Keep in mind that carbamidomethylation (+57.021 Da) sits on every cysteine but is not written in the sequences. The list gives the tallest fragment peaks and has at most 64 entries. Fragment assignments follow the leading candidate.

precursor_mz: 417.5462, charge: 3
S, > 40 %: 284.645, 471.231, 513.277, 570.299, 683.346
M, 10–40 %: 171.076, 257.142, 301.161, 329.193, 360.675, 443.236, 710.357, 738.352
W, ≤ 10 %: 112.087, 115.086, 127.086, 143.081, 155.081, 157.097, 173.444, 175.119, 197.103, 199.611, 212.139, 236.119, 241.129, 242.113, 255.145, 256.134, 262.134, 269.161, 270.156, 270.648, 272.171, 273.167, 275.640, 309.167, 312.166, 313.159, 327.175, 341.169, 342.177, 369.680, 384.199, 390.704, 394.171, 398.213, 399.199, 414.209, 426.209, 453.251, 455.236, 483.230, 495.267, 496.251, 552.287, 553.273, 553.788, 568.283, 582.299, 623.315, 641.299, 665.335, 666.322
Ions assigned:
y1 +R 175.119
y7 683.346
y7^2 342.177
y8^2 +P 390.704
b4 414.209
b5 +G 471.231
b5^2 236.119
b6 +P 568.283
b6^2 284.645
b7 +P 665.335
y7-NH3 666.322
y11-NH3^2 553.273
b6-H2O^2 275.640
a5 443.236
int GP-CO 127.086
int GP 155.081
Imm-R-NH3 112.087
Peptide: AGERGPPGPQ[Deamidated]GAR (0.30)

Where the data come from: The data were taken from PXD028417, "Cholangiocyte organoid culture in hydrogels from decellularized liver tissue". Organism(s): Homo sapiens. Conditions of this sample: run type: medium control; material: liver extracellular matrix hydrogel without cells; medium: human liver extracellular matrix hydrogel. The protease here was trypsin. Peptides were fragmented with HCD and the spectra were recorded on Orbitrap Fusion.